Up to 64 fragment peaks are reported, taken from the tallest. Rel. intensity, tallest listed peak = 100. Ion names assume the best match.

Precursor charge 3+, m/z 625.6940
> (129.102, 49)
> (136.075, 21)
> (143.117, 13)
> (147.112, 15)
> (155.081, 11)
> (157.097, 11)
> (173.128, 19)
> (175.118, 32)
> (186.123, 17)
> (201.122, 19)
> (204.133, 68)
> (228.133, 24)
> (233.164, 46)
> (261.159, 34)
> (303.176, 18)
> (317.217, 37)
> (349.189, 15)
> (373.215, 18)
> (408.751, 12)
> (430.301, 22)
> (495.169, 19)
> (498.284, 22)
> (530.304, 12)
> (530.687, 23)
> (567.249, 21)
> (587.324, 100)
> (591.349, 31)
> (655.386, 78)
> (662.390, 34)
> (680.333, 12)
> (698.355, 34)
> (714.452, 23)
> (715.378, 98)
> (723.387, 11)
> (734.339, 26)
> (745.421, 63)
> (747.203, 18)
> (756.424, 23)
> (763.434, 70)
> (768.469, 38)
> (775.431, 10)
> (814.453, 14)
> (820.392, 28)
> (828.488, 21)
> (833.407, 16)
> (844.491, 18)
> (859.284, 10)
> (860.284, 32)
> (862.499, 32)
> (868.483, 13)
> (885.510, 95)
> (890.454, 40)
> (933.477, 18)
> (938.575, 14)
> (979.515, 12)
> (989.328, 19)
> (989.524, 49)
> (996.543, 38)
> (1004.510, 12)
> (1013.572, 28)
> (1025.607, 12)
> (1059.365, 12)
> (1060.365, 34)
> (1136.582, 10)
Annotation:
y1 +K 147.112
y2 +G 204.133
y3 +I 317.217
y4 +L 430.301
y7 +GNL 714.452
y8 +N 828.488
y9 +G 885.510
y10 +Q 1013.572
b5 591.349
b6 +A 662.390
b7 +T 763.434
b8 +V 862.499
b14^2+ 723.387
y1-H2O 129.102
y2-H2O 186.123
y9-NH3 868.483
y10-NH3 996.543
b7-H2O 745.421
b7-H2O^2+ 373.215
b8-H2O 844.491
imm(Y) 136.075
Putative peptide: KLSYVATVQGNGNLLIGK, 99%
Modifications: none | Error: -1.3 ppm | Intensity explained: 39% | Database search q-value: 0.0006 | Precursor neutral mass: 1874.060 Da | Residues the ladder does not order: K1-V5, G12-L14

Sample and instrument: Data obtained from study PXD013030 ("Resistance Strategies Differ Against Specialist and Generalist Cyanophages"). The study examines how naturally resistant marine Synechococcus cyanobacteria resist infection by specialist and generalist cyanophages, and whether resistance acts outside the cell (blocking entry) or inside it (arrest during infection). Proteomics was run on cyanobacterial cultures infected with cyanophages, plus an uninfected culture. Sample conditions: organism: Synechococcus; treatment: cyanophage infection. Proteins were proteolysed with trypsin. Instrument: Q Exactive (fragmentation by HCD).